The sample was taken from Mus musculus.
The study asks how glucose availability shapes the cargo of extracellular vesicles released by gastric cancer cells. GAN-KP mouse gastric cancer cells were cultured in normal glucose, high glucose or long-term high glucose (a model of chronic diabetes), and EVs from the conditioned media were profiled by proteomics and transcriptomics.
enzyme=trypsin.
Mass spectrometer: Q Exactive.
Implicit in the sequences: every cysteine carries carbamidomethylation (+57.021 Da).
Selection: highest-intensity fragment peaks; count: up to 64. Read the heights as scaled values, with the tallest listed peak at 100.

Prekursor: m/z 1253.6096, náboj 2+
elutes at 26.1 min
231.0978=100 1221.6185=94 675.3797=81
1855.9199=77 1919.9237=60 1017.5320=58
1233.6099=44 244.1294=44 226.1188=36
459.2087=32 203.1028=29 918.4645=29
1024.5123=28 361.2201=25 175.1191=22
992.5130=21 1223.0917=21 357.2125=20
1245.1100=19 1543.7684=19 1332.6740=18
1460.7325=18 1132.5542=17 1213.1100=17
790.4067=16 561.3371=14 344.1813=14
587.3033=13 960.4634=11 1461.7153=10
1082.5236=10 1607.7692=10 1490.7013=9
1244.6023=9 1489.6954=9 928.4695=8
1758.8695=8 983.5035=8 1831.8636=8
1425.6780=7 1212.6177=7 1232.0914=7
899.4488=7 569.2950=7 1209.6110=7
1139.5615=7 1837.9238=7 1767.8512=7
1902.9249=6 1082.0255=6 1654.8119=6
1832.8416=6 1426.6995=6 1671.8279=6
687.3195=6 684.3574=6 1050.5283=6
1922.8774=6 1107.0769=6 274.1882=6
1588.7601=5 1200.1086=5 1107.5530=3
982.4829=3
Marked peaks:
m/z 175.1191: y1+ +R
m/z 274.1882: y2+ +V
m/z 361.2201: y3+ +S
m/z 561.3371: y5+ +SI
m/z 675.3797: y6+ +N
m/z 790.4067: y7+ +D
m/z 918.4645: y8+ +Q
m/z 1017.5320: y9+ +V
m/z 1132.5542: y10+ +D
m/z 1233.6099: y11+ +T
m/z 1332.6740: y12+ +V
m/z 1460.7325: y13+ +Q
m/z 1607.7692: y14+ +M(+15.99)
m/z 1919.9237: y17+ +PSQ
m/z 960.4634: y17++
m/z 1024.5123: y18++ +K
m/z 1082.0255: y19++ +D
m/z 231.0978: b2+ +TE
m/z 344.1813: b3+ +I
m/z 459.2087: b4+ +D
m/z 587.3033: b5+ +K
m/z 684.3574: b6+ +P
m/z 899.4488: b8+ +SQ
m/z 1489.6954: b13+
m/z 1588.7601: b14+ +V
m/z 1543.7684: y14-CH4SO+
m/z 1671.8279: y15-CH4SO+
m/z 1758.8695: y16-CH4SO+
m/z 1855.9199: y17-CH4SO+
m/z 992.5130: y18-CH4SO++
m/z 569.2950: b5-H2O+
m/z 982.4829: b9-CH4SO+
m/z 1209.6110: b11-CH4SO+
m/z 1767.8512: b16-CH4SO+
m/z 203.1028: a2+
m/z 1221.6185: precursor-CH4SO++
m/z 1244.6023: precursor-H2O++
m/z 1245.1100: precursor-NH3++
m/z 244.1294: int DK
m/z 357.2125: int IDK
m/z 1082.5236: y19++ isotope
m/z 1490.7013: b13+ isotope
Match: TEIDKPSQM(+15.99)QVTDVQDNSISVR [almost certain]
Modified residues: oxidation on M9
Molecular formula: C102H172N30O41S
Error: +1.2 ppm
Explained intensity: 84%
Cleavages seen: 18 of 21
Organism: Mus musculus
Observed mass: 2505.205 Da
Stretches of unproven order: T1-E2, S7-Q8, S18-I19